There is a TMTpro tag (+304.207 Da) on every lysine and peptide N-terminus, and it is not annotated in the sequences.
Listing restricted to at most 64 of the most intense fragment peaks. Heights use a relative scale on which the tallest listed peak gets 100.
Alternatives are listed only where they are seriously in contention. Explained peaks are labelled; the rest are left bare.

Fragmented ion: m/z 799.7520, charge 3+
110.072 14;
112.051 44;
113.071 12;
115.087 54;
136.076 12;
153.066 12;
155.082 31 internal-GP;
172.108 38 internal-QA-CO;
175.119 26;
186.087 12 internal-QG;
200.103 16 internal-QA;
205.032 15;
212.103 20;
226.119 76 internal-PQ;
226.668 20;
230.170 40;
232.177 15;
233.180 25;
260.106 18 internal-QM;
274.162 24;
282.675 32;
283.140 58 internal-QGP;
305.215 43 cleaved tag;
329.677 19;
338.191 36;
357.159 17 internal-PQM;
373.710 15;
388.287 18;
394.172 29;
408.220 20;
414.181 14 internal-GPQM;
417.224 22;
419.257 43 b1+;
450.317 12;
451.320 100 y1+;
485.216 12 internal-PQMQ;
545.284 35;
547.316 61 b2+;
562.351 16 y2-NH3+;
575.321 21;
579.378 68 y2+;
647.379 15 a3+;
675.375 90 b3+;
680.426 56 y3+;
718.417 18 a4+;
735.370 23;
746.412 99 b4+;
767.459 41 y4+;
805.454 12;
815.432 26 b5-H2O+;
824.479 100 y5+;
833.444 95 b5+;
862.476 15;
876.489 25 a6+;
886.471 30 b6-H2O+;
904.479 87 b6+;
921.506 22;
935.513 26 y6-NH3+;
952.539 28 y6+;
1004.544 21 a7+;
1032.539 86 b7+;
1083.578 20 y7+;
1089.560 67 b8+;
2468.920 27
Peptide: NQQASAQGPQMQGSTQK, probability 0.99
Modified residues: only the fixed ones; Formula: C86[13C]14H167N27[15N]4O34S; Precursor error: -0.9 ppm; Bonds covered: 15 of 16; Protein match: Polyhomeotic-like protein 1 (PHC1, P78364); Residues whose order the peaks leave open: P9-Q10

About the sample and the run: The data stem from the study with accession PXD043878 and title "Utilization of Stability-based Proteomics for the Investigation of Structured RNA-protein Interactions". This sample is of Homo sapiens origin. The sample: strain: LNCaP; material: nuclear lysate. enzyme=trypsin. Instrument and fragmentation method: Orbitrap Exploris 480, HCD.